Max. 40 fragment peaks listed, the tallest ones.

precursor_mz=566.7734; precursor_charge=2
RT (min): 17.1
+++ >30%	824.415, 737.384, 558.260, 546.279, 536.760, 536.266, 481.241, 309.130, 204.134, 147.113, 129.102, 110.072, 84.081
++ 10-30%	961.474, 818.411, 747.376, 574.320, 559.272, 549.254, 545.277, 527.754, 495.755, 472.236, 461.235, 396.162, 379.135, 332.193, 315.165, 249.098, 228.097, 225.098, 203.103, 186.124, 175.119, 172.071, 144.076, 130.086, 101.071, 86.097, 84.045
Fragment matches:
147.113  y1
204.134  y2
332.193  y3
461.235  y4
574.320  y5
737.384  y6
824.415  y7
961.474  y8
481.241  y8^2+
172.071  b1
309.130  b2
396.162  b3
129.102  y1-H2O
130.086  y1-NH3
186.124  y2-H2O
315.165  y3-NH3
472.236  y8-H2O^2+
379.135  b3-NH3
144.076  a1
558.260  p-NH3^2+
225.098  HS internal
84.045  E-H2O immonium
84.081  K-NH3 immonium
86.097  L/I immonium
101.071  Q immonium
110.072  H immonium
Suggested sequence: [Carbamyl]-QHSYIEQGK 0.99
Modifications: carbamylation on the N-terminus
Theoretical neutral mass: 1131.5309 Da
Mass error: +1.2 ppm
Matched intensity: 70%
From protein: Transcriptional repressor CTCF (CTCF, P49711)
Taxon: Homo sapiens
Order not shown by the fragments: none

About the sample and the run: The sample was prepared from Homo sapiens. Experimental condition: strain: U2OS; treatment: hydroxyurea; time: 24 h; extract: His10-SUMO-2 conjugate purification (denaturing). The protease here was trypsin. Fragmentation mode: HCD.